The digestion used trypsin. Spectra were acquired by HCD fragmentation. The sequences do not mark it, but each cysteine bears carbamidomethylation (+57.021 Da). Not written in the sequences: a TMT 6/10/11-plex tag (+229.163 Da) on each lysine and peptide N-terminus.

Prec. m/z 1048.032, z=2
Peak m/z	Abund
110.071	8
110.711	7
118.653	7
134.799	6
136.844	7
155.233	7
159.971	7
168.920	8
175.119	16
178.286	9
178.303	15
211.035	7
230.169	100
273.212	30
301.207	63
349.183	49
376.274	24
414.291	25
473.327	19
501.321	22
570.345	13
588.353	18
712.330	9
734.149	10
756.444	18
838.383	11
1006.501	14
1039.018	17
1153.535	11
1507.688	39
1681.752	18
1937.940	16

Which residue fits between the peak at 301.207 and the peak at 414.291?
That is a gap of 113.084, so it matches leucine or isoleucine (L/I) (residue mass 113.084).

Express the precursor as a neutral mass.
2094.049 Da, where the mass equals 2 times (m/z − 1.00728).

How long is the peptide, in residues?
A total of 18 residues.

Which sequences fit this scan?
- AISSPAWSEVSSLSDSSR [0.99]

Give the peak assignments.
y(1) = 175.119; intact tag = 230.169; a(1) = 273.212; b(1) = 301.207; y(3) = 349.183; b(2) = 414.291; a(3) = 473.327; b(3) = 501.321; b(4)-H2O = 570.345; b(4) = 588.353; b(6) = 756.444; y(8) = 838.383; p-H2O^2 = 1039.018; y(11) = 1153.535; y(14) = 1507.688; y(16) = 1681.752